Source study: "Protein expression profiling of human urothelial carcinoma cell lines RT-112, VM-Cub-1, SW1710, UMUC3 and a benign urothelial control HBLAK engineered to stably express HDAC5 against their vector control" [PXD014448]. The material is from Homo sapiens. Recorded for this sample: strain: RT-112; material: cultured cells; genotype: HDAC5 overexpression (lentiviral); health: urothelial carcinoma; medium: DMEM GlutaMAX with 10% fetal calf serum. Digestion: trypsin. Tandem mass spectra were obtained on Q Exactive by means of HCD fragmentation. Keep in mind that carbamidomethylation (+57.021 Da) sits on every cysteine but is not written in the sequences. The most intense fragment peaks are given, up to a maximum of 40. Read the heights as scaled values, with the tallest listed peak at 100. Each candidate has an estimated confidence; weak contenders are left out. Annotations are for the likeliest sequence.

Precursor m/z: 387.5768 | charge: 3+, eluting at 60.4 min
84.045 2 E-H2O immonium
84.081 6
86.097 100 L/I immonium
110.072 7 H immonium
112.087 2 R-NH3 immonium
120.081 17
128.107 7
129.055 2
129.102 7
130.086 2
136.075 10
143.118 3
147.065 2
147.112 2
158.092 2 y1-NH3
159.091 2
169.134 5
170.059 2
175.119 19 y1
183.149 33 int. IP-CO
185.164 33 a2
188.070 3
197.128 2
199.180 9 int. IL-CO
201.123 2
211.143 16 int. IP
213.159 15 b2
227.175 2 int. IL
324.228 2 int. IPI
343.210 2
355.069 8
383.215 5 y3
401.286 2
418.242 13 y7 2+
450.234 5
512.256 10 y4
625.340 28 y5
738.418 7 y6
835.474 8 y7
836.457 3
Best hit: LVIPILEAHR
Match confidence: almost certain
Modified residues: none
Error: +0.7 ppm
Explained intensity: 77%
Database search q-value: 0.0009
Order not shown by the fragments: L1-V2, A8-H9